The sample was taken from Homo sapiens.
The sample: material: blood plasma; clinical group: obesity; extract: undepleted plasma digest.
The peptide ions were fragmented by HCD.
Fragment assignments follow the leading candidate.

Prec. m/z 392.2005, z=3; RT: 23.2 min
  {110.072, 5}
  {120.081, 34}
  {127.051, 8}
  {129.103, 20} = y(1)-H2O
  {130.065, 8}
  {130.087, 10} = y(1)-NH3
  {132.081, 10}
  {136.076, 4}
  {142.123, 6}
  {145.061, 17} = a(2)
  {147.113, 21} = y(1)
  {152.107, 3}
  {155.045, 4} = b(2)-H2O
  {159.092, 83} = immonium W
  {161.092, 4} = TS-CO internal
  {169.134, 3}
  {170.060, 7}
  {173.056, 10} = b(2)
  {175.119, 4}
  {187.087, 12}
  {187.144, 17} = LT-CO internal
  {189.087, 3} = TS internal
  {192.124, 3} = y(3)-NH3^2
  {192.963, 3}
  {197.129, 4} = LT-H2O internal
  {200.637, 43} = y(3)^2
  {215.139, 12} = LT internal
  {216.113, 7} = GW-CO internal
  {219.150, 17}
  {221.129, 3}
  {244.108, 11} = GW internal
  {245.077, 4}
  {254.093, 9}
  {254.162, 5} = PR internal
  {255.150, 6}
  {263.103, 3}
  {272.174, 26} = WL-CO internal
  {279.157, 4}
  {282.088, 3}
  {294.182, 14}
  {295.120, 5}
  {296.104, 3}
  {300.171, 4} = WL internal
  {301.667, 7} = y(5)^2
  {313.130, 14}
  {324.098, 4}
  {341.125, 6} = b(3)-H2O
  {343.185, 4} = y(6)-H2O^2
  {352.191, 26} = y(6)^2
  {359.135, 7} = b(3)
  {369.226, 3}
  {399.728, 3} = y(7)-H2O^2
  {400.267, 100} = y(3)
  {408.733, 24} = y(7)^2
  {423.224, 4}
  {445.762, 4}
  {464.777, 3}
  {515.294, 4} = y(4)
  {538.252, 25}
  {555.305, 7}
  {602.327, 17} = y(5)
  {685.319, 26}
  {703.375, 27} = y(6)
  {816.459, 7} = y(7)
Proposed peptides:
  DGWLTSDPRK 0.99
Precursor mass error: +1.6 ppm
Explained intensity: 67%
Protein: Fibrinogen beta chain (FGB, P02675)
Location: 413-422
Order taken from the database: D1-G2, P8-R9